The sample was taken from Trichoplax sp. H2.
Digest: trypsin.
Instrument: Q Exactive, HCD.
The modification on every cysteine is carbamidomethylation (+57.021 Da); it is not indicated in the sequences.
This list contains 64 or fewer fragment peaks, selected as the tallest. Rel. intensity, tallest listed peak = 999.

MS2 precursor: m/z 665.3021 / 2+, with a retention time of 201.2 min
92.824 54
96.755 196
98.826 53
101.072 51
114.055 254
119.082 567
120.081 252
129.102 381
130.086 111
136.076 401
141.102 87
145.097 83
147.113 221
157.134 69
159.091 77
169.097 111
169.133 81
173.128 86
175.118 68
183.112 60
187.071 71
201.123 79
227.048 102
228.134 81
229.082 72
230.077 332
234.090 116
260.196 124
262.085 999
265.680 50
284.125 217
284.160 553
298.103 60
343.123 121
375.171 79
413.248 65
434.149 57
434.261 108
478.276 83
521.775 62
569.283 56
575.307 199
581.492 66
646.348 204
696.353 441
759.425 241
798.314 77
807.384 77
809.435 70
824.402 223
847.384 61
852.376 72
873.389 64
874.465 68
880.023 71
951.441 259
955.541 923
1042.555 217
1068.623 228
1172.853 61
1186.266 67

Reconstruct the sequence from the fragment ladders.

The precursor m/z of 665.3021 at charge 2+ translates to a neutral mass of 1328.590 Da.

From a start of water plus a proton (19.018), the y ions read from the C-terminal end:
y1 147.113: +128.095 = K
y2 260.196: +113.083 = L/I
y4 434.261: +174.065 = perhaps S + S
y6 696.353: +262.092 = maybe D + F, or M + M; order not shown
MH+ minus the last y ion: 633.24 = an unread stretch

The b series is read from the N-terminus and starts from a proton (1.007):
b1 114.055: +113.048 = A with the terminal +42.01
b2 229.082: +115.027 = D
b3 343.123: +114.041 = N

Given the precursor mass, the b ion at 343.123 and the y ion at 696.353 break bonds that are 291.13 apart: maybe Q + Y; order not shown

These steps get as far as [Acetyl]-ADN{291.13}{262.092}{174.065}LK, leaving the gaps open. I and L are not distinguished.

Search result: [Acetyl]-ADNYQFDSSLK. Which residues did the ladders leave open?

291.13 = YQ (calculated 291.122)
262.092 = FD (calculated 262.095)
174.065 = SS (calculated 174.064)
Its calculated mass is 1328.588 Da, and the precursor gives 1328.590.

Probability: 99%
Assigned peaks:
  696.353 y6
  136.076 imm(Y)
  129.102 y1-H2O
  114.055 b1
  120.081 imm(F)
  147.113 y1
  260.196 y2
  343.123 b3
  130.086 y1-NH3
  434.261 y4
  807.384 y7-NH3
  229.082 b2
  101.072 imm(Q)